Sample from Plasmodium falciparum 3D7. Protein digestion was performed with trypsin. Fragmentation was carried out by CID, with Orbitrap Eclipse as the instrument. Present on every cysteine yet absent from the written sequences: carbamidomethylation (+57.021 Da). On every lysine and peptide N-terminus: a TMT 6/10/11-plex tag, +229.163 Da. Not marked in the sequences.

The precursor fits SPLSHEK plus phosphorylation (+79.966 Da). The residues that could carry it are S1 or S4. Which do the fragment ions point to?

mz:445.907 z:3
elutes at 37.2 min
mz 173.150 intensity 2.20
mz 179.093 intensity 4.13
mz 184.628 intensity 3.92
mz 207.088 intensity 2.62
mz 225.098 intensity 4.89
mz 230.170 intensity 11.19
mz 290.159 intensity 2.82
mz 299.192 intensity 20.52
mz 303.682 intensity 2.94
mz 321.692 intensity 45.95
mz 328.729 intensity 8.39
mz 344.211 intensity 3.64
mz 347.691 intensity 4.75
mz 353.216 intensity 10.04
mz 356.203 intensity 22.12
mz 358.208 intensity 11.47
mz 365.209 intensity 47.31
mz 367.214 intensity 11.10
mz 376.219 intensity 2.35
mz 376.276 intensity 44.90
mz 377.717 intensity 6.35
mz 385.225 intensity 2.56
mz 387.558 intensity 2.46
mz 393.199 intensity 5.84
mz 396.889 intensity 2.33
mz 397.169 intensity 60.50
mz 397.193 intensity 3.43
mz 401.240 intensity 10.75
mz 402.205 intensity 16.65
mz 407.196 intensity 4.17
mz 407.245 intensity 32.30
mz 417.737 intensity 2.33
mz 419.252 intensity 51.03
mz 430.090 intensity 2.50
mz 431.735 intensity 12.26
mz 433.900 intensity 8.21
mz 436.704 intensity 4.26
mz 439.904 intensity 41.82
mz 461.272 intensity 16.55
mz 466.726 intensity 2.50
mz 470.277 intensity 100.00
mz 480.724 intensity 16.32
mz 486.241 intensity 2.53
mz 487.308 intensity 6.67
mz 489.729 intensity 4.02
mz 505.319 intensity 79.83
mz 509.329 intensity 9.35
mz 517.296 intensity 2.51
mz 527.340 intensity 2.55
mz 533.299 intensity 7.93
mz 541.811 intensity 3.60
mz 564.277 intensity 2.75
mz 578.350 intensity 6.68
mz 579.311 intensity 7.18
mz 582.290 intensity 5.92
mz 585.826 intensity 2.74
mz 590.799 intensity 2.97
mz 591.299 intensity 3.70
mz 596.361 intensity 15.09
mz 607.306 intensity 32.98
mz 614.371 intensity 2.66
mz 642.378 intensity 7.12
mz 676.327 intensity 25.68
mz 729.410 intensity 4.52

There is a fit between y4^2+ at 365.209, b1 at 397.169 and y6^2+ at 470.277 and S1, and none between y4^2+ at 365.209, b1 at 397.169 and y6^2+ at 470.277 and S4. The location is S1: S(ph)PLSHEK.

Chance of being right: 99%
Assigned peaks: int(SH-H2O) at 207.088; int(SH) at 225.098; tag ion at 230.170; y3^2+ at 321.692; y4-H2O^2+ at 356.203; y4^2+ at 365.209; b5-H3PO4^2+ at 367.214; y1 at 376.276; b1 at 397.169; b5-H2O^2+ at 407.196; b6-H3PO4^2+ at 431.735; precursor-H2O^3+ at 439.904; y6-H2O^2+ at 461.272; y6^2+ at 470.277; b6^2+ at 480.724; y2-H2O at 487.308; y2 at 505.319; b3-H3PO4 at 509.329; int(PLSHE) at 564.277; a3 at 579.311; b4-H3PO4 at 596.361; b3 at 607.306; y3 at 642.378; b4-H2O at 676.327; y4 at 729.410